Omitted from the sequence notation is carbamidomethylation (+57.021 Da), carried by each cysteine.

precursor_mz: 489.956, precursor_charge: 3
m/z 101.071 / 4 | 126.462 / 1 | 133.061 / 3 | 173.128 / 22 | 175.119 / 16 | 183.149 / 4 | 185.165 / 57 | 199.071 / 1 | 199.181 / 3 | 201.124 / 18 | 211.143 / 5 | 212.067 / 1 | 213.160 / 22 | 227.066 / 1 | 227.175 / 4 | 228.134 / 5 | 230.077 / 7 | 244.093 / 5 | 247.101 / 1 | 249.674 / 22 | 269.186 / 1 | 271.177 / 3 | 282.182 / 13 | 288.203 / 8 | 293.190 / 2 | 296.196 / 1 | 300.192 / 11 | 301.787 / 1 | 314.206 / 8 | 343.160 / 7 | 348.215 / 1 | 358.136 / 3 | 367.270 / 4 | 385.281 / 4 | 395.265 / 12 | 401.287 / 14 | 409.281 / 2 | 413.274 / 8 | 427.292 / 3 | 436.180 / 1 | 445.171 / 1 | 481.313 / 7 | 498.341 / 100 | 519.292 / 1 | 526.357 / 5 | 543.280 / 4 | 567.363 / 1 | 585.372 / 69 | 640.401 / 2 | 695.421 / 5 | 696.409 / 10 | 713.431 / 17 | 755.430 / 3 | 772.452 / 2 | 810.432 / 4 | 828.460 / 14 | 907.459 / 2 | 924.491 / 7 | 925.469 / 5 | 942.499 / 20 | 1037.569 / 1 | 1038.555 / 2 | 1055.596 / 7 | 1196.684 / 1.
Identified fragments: 175.119 (y1), 288.203 (y2), 401.287 (y3), 498.341 (y4), 249.674 (y4++), 585.372 (y5), 293.190 (y5++), 713.431 (y6), 828.460 (y7), 942.499 (y8), 213.160 (b2), 300.192 (b3), 413.274 (b4), 526.357 (b5), 640.401 (b6), 755.430 (b7), 271.177 (y2-NH3), 481.313 (y4-NH3), 567.363 (y5-H2O), 695.421 (y6-H2O), 696.409 (y6-NH3), 348.215 (y6-H2O++), 924.491 (y8-H2O), 925.469 (y8-NH3), 1037.569 (y9-H2O), 1038.555 (y9-NH3), 519.292 (y9-H2O++), 282.182 (b3-H2O), 395.265 (b4-H2O), 185.165 (a2), 385.281 (a4), 173.128 (internal-SL-CO), 183.149 (internal-PL-CO), 199.181 (internal-LL-CO), 201.124 (internal-SL), 211.143 (internal-PL), 227.175 (internal-LL), 228.134 (internal-LN), 230.077 (internal-ND), 244.093 (internal-DQ), 296.196 (internal-SLL-H2O), 314.206 (internal-SLL), 343.160 (internal-LND), 358.136 (internal-NDQ), 101.071 (immonium Q)
Call: LVSLLNDQSPLLR
Reliability: almost certain, 99%
Modifications: none
Intensity explained: 93%
Bond coverage: 11 of 12
From protein: TATA-binding protein interacting (TIP20) domain-containing protein (SMACR_07972, A0A8S8ZMD9)
Residues: 1073-1085
Species: Sordaria macrospora
Measured neutral mass: 1466.846 Da
Order not shown by the fragments: L1-V2

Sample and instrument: The sample material stems from Sordaria macrospora. Sample conditions: strain: R19027 (wild type); genotype: wild type; genome: PRJNA391581; material: mycelium; time: 7 days; medium: BMM liquid medium; method: trypsin digestion, pH 8. The proteins were cleaved with trypsin.